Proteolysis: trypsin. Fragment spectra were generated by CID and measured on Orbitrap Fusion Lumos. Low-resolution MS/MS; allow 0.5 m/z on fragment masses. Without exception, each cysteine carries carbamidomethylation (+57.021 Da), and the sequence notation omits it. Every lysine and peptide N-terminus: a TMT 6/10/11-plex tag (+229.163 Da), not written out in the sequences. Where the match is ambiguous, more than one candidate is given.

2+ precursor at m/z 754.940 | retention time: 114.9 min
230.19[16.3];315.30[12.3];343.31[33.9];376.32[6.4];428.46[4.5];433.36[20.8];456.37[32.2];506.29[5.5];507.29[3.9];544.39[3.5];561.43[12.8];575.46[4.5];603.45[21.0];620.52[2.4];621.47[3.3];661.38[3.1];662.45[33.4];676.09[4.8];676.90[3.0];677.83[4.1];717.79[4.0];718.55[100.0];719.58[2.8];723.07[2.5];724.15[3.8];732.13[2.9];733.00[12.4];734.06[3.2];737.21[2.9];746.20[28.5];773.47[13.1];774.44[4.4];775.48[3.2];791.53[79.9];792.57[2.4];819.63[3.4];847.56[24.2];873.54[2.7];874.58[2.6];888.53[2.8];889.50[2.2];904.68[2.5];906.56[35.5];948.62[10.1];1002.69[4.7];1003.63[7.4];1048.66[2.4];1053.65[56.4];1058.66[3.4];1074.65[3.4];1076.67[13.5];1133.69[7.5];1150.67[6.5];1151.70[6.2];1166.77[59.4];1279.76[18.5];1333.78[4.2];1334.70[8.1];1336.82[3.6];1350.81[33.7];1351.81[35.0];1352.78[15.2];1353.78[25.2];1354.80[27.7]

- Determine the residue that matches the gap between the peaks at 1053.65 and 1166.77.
  The distance between the peaks is 113.12, which fits the residue mass of leucine or isoleucine (L/I), 113.08.

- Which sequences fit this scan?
  LLFDETQGK
Est. probability: 0.99

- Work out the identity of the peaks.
  - y1 +K, 376.32
- y2 +G, 433.36
- y3 +Q, 561.43
- y4 +T, 662.45
- y5 +E, 791.53
- y6 +D, 906.56
- y7 +F, 1053.65
- y8 +L, 1166.77
- b1 +L, 343.31
- b2 +L, 456.37
- b3 +F, 603.45
- b4 +D, 718.55
- b5 +E, 847.56
- b6 +T, 948.62
- b7 +Q, 1076.67
- b8 +G, 1133.69
- y3-NH3, 544.39
- y5-H2O, 773.47
- y6-H2O, 888.53
- b7-H2O, 1058.66
- a1, 315.30
- a2, 428.46
- a3, 575.46
- a5, 819.63
- a7, 1048.66
- precursor-H2O++, 746.20
- b4 isotope, 719.58
- y5 isotope, 792.57